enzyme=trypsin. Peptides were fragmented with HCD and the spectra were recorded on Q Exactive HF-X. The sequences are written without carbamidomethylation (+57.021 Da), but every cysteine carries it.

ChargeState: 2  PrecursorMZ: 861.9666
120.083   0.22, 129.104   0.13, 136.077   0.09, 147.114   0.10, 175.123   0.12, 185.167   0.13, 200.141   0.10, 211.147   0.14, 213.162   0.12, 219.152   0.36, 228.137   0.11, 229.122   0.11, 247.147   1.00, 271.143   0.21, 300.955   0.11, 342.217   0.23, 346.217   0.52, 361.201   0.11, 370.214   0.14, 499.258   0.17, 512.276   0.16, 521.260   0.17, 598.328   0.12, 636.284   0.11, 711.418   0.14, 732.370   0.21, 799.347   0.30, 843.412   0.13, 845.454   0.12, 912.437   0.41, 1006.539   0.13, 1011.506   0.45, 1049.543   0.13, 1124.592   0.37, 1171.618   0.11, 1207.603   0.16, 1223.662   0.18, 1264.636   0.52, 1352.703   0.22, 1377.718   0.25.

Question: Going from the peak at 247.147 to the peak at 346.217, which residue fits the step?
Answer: Subtraction gives 99.070, which matches the residue mass of valine (V) (99.068).

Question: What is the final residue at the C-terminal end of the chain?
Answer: K, that is, lysine.

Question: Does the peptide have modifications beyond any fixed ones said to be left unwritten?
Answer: No reportable modification.

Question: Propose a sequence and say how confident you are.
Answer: VFVLGGTGFLGYYTTK
P(correct): 90%

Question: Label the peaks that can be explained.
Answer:
147.114	y1
512.276	y4
732.370	y6
845.454	y7
1049.543	y9
1207.603	y11
1264.636	y12
1377.718	y13
247.147	b2
346.217	b3
129.104	y1-18
219.152	a2
185.167	int. VL-28
213.162	int. VL
228.137	int. LGG
120.083	imm F
136.077	imm Y
Probable second peptide in the scan: AAAGVEVLVIYDAMGSR, 2+, precursor 861.45. Ions: y1 175.123, b4 271.143, b5 370.214, b6 499.258, y5 521.260, b7 598.328, y6 636.284, y7 799.347, y8 912.437, y9 1011.506, y10 1124.592, y11 1223.662, y12 1352.703